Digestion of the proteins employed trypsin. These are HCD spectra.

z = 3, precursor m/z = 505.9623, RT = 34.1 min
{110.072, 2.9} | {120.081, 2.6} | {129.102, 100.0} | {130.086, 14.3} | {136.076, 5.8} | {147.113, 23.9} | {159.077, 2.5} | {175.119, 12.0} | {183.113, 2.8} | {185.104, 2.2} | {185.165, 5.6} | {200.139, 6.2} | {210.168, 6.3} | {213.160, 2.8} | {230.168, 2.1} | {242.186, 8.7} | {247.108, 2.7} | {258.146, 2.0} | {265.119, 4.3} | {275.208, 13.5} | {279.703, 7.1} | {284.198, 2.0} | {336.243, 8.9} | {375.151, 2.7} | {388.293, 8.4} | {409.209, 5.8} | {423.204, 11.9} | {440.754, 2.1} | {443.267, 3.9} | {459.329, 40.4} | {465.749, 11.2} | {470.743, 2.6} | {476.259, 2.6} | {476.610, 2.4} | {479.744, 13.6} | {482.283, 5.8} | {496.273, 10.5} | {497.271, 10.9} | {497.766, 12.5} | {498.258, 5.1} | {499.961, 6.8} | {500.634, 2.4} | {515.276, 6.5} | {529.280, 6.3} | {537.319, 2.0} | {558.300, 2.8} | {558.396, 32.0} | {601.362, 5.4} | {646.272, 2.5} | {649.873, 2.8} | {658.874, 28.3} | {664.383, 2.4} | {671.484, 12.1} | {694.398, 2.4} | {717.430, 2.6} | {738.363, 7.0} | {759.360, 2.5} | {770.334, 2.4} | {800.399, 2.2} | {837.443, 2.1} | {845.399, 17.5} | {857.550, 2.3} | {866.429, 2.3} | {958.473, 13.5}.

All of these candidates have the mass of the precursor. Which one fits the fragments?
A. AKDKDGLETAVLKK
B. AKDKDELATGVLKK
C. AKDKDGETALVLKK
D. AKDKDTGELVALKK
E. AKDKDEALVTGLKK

Final answer: D, AKDKDTGELVALKK. How many b and y ions match? 12 for A, 8 for B, 12 for C, 19 for D and 8 for E.

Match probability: 99%
Fragment matches:
- y1 +K, 147.11
- y2 +K, 275.21
- y3 +L, 388.29
- y4 +A, 459.33
- y4++, 230.17
- y5 +V, 558.40
- y5++, 279.70
- y6 +L, 671.48
- y6++, 336.24
- y8 +GE, 857.55
- y10++ +DT, 537.32
- y11++ +K, 601.36
- y12++ +D, 658.87
- y13+++ +K, 482.28
- b2 +AK, 200.14
- b4 +DK, 443.27
- b8, 845.40
- b8++, 423.20
- b9++ +L, 479.74
- b10++ +V, 529.28
- y1-H2O, 129.10
- y1-NH3, 130.09
- y12-H2O++, 649.87
- b2-NH3, 183.11
- b9-H2O++, 470.74
- precursor-H2O+++, 499.96
- int TG, 159.08
- int LV-CO, 185.17
- int LV, 213.16
- int LK, 242.19
- int LVA, 284.20